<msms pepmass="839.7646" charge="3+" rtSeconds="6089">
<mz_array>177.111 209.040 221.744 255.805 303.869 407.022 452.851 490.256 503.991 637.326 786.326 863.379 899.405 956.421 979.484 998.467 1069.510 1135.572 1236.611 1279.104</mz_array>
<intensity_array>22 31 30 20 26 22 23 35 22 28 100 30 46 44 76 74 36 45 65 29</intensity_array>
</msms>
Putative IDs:
  VAPAGSATDADIVITGVVQDFSANAK	0.90
Calculated monoisotopic mass: 2516.2758 Da | Share of listed intensity explained: 45% | Bonds covered: 7 of 25 | Protein: Lipoprotein (NITMOv2_0584, A0A0K2G7W4) | Protein positions: 110-135 | Species: Nitrospira moscoviensis | Precursor neutral mass: 2516.272 Da | Order taken from the database: V1-D11, V13-I14, G16-V17, V18-D20, S22-K26
Ion assignments:
490.256 → y(5)
637.326 → y(6)
863.379 → y(8)-NH3
956.421 → b(11)
979.484 → y(9)
1069.510 → b(12)
1135.572 → y(11)
1236.611 → y(12)

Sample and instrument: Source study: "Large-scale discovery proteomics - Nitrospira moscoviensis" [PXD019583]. The origin of the sample is Nitrospira moscoviensis. Experimental condition: run type: fraction series; strain: M-1; genome: NZ_CP011801.1; material: cells; medium: NOB mineral salts medium with nitrite; setting: membrane bioreactor, steady state; extract: soluble protein fraction, high pH reversed-phase fractionated; fraction: high pH fraction 5. Proteins were proteolysed with trypsin. Spectra from Q Exactive.